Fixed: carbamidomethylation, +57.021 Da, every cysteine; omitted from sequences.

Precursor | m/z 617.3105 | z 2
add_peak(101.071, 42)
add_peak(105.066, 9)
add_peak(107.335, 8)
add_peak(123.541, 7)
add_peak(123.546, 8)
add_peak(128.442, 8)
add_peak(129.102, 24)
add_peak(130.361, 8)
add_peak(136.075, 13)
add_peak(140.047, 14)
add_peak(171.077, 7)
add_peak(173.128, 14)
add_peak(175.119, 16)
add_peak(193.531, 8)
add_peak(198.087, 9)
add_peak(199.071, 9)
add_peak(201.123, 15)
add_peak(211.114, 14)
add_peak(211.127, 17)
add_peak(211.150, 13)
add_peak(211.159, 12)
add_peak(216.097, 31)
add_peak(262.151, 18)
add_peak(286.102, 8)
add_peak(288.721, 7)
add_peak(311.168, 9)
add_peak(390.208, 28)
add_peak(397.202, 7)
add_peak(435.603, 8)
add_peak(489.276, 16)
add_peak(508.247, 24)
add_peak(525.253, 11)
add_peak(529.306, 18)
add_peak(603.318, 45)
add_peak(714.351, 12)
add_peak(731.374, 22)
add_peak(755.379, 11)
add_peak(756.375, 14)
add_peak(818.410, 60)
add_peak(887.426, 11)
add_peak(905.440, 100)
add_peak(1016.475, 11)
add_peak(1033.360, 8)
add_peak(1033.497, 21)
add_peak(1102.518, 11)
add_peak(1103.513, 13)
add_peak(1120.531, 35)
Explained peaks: [(175.119, "y1 +R"), (262.151, "y2 +S"), (390.208, "y3 +Q"), (489.276, "y4 +V"), (603.318, "y5 +N"), (731.374, "y6 +Q"), (818.410, "y7 +S"), (905.440, "y8 +S"), (1033.497, "y9 +Q"), (1120.531, "y10 +S"), (201.123, "b2 +IS"), (714.351, "y6-NH3"), (887.426, "y8-H2O"), (1016.475, "y9-NH3"), (508.247, "y9-H2O^2"), (1102.518, "y10-H2O"), (1103.513, "y10-NH3"), (311.168, "b3-H2O"), (173.128, "a2"), (198.087, "SQ-H2O internal"), (216.097, "SQ internal"), (101.071, "Q immonium")]
ID: ISQSSQNVQSR
P(correct): 0.99
Next best: none in contention
Modified residues: none; Theoretical neutral mass: 1232.6109 Da; Precursor mass error: -3.6 ppm; Intensity explained: 68%; Bonds covered: 10 of 10; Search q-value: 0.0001; Protein: non-specific serine/threonine protein kinase (LOC116305730, A0A6P8IWV1); Location: 538-548; Precursor neutral mass: 1232.606 Da; Order taken from the database: none

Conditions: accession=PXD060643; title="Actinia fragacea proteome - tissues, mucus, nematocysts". Species: Actinia fragacea. Sample conditions: material: nematocysts; extract: SDT buffer protein extract, trypsin digest. Proteolysis: trypsin. MS used: Q Exactive HF.